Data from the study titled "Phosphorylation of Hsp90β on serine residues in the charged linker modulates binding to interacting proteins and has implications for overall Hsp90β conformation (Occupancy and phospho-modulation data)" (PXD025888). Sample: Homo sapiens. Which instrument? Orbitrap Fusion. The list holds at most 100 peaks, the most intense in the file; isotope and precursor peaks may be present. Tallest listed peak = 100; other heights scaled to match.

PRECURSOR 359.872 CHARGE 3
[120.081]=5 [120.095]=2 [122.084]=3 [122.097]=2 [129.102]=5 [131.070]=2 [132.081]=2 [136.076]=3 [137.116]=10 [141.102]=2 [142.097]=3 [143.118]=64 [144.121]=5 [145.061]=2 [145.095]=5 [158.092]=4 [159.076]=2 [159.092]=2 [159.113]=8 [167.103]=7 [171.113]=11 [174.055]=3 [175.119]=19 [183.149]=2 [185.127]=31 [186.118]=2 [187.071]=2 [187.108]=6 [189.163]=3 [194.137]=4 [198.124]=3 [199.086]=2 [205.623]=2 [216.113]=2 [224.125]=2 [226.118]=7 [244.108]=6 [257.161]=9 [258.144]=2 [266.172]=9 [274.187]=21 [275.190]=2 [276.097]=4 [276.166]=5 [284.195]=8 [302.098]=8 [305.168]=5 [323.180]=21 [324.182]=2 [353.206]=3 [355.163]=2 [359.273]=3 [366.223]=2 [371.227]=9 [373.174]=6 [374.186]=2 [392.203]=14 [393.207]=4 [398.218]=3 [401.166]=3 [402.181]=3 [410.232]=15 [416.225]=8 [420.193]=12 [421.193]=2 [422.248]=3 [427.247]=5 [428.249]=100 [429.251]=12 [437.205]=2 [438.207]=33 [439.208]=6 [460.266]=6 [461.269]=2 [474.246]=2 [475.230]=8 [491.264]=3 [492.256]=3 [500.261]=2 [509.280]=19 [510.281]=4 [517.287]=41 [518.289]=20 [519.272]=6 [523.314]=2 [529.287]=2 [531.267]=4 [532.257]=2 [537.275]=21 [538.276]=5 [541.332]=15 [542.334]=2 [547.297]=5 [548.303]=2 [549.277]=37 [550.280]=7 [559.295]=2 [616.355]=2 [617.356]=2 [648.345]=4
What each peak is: 185.13 (y1 +R[Label:13C(6)15N(4)]); 284.20 (y2 +V); 371.23 (y3 +S); 186.12 (y3 2+); 428.25 (y4 +G); 541.33 (y5 +L); 194.14 (b2 +K[Label:13C(6)15N(2)]G); 323.18 (b3 +E); 438.21 (b4 +D); 537.28 (b5 +V); 410.23 (y4-H2O); 205.62 (y4-H2O 2+); 305.17 (b3-H2O); 420.19 (b4-H2O); 509.28 (a5); 258.14 (internal LGS); 302.10 (internal GED); 401.17 (internal GEDV); 324.18 (b3 M+1); 421.19 (b4-H2O M+1); 429.25 (y4 M+1); 439.21 (b4 M+1); 510.28 (a5 M+1); 538.28 (b5 M+1); 542.33 (y5 M+1)
Candidates, best first:
#1 K[Label:13C(6)15N(2)]GEDVLGSVR[Label:13C(6)15N(4)] (99%)
Elemental formula: C32[13C]12H78N8[15N]6O16
Cleavages seen: 8 of 9
Protein match: Methionine--tRNA ligase, cytoplasmic (MARS1, P56192)
Observed mass: 1076.594 Da
Order not shown by the fragments: K1-G2